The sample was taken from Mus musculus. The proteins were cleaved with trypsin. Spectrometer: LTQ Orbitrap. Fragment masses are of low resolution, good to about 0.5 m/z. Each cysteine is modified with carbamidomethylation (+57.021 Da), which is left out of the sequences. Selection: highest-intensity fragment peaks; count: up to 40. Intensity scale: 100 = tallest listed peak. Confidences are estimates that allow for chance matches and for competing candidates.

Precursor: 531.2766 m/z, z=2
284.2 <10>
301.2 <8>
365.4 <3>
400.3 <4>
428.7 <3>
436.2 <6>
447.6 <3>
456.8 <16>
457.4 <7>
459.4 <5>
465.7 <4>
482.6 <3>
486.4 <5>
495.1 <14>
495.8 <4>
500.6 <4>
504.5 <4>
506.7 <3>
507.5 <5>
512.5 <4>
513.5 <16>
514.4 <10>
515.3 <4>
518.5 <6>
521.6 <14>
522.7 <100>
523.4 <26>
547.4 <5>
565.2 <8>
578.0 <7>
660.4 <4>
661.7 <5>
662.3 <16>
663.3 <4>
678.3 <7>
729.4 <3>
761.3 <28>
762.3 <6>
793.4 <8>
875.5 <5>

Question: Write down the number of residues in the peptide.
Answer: 9 residues.

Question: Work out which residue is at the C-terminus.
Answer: It is lysine (K).

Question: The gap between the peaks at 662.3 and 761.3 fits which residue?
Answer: gap=99.0; residue=valine (V); residue mass=99.1

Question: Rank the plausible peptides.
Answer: WNVDSVHAK(+6) - 98%

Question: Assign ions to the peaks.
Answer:
522.7	prec-H2O(2+)
761.3	y7
662.3	y6
284.2	b2-NH3
301.2	b2
762.3	y7 M+1
875.5	y8
547.4	y5
400.3	b3
663.3	y6 M+1
515.3	b4

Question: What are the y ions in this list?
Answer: y5, y6, y7 and y8.

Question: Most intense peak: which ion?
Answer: m/z 522.7 is assigned as prec-H2O(2+), that is, the whole peptide after loss of water.